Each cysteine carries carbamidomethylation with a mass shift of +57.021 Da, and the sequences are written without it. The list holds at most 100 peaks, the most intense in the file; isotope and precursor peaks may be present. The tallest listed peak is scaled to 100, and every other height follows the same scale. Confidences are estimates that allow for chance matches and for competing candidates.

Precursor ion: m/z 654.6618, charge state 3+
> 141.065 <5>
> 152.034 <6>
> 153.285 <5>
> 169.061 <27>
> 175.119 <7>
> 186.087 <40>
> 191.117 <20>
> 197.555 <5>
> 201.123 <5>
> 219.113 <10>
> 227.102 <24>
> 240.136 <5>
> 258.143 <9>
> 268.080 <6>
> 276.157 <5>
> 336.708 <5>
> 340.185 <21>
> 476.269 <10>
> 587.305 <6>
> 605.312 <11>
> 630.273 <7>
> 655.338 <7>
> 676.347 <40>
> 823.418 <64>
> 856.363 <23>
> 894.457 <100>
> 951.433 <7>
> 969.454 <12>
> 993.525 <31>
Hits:
  GQLDDTPELVAFAESLEK, 0.99
PTMs: none
Molecular formula: C86H136N20O32
Theoretical neutral mass: 1960.9630 Da
Bond coverage: 10 of 17
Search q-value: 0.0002
Protein: Isocitrate dehydrogenase [NADP] (BJF96_g7104, A0A2J8E5U6)
Position in protein: 401-418
Observed mass: 1960.964 Da
Peaks accounted for: y2 276.157 | y4 476.269 | y5 605.312 | y6 676.347 | y7 823.418 | y8 894.457 | y9 993.525 | b2 186.087 | b6 630.273 | b8 856.363 | b9 969.454 | y2-H2O 258.143 | y5-H2O 587.305 | b2-NH3 169.061 | b9-H2O 951.433 | internal AF-CO 191.117 | internal SL 201.123 | internal AF 219.113 | internal PE 227.102 | internal PEL 340.185

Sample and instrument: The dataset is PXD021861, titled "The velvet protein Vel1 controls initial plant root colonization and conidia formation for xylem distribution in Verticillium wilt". This sample is of Verticillium dahliae JR2 origin. Experimental condition: strain: JR2; material: mycelium; medium: potato dextrose medium; time: 72 h growth; extract: GFP-Trap affinity pull-down. The digest was prepared with trypsin. Measured on Q Exactive HF. Where isotope peaks gave a fragment's charge, it was converted to its singly charged m/z.